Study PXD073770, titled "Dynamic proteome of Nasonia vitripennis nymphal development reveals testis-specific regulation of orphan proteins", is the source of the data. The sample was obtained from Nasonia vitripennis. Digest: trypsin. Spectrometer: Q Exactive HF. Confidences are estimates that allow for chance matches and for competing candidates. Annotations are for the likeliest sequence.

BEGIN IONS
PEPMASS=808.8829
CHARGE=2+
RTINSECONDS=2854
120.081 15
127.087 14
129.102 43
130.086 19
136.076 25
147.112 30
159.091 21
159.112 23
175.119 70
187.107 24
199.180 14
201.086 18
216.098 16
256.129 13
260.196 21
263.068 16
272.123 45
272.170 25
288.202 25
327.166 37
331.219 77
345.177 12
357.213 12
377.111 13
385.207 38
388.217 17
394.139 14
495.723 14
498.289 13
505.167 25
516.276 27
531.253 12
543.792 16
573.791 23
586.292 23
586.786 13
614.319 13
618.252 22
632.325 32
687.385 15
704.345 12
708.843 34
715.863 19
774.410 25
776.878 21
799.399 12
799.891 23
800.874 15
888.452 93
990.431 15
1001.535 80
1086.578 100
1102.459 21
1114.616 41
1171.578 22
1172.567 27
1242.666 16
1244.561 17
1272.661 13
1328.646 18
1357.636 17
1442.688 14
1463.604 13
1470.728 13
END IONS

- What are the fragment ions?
    159.091 W immonium
  175.119 y1
  201.086 b2
  272.123 b3
  331.219 y2
  357.213 a4
  385.207 b4
  495.723 y8++
  498.289 b5
  614.319 y4-H2O
  632.325 y4
  708.843 y12++
  990.431 y8
  1102.459 y9-NH3

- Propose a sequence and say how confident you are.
  - AEALIEEGGDWDRR 90%
Another precursor seems to contribute: SVSAWPESRDEIIK/2 at m/z 808.92, with y1 147.112, b2 187.107, y2 260.196, b4 345.177, b5 531.253, y9 1086.578, y10 1272.661, b12 1357.636